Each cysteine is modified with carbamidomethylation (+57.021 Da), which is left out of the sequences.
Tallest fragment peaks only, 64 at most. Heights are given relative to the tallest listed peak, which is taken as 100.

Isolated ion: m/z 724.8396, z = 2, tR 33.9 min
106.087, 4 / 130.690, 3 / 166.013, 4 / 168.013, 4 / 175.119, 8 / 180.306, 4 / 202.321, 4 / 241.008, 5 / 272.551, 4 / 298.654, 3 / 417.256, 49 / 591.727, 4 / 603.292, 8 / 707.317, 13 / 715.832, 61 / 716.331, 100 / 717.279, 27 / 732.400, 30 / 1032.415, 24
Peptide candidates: {"QDRDSDSLDKNR": "90%"}
Mods: none; Formula: C55H93N21O25; Monoisotopic mass: 1447.6651 Da; Error: -0.3 ppm; Intensity explained: 86%; Cleavages seen: 4 of 11; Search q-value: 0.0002; Protein match: Colicin I receptor (cirA, P17315); Position in protein: 260-271; Measured neutral mass: 1447.665 Da; Stretches of unproven order: Q1-D2, R3-D6, S7-D9, K10-N11
Assigned peaks:
106.087, 4 = ? / 130.690, 3 = ? / 166.013, 4 = ? / 168.013, 4 = ? / 175.119, 8 = y1 / 180.306, 4 = ? / 202.321, 4 = ? / 241.008, 5 = ? / 272.551, 4 = ? / 298.654, 3 = ? / 417.256, 49 = y3 / 591.727, 4 = ? / 603.292, 8 = y10(2+) / 707.317, 13 = ? / 715.832, 61 = precursor-H2O(2+) / 716.331, 100 = precursor-NH3(2+) / 717.279, 27 = b6 / 732.400, 30 = y6 / 1032.415, 24 = b9

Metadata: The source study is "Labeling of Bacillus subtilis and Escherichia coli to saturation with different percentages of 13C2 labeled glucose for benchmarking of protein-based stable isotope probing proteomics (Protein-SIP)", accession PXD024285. Organisms in this study: Escherichia coli and Bacillus subtilis subsp. subtilis 6051-HGW. Conditions of this sample: strain: K12; material: cells; medium: M9 minimal medium with glucose; treatment: glucose-2-13C labeling; dose: 0% 13C2 glucose (natural abundance). The digest was prepared with trypsin. MS/MS on Q Exactive Plus, fragmentation by HCD.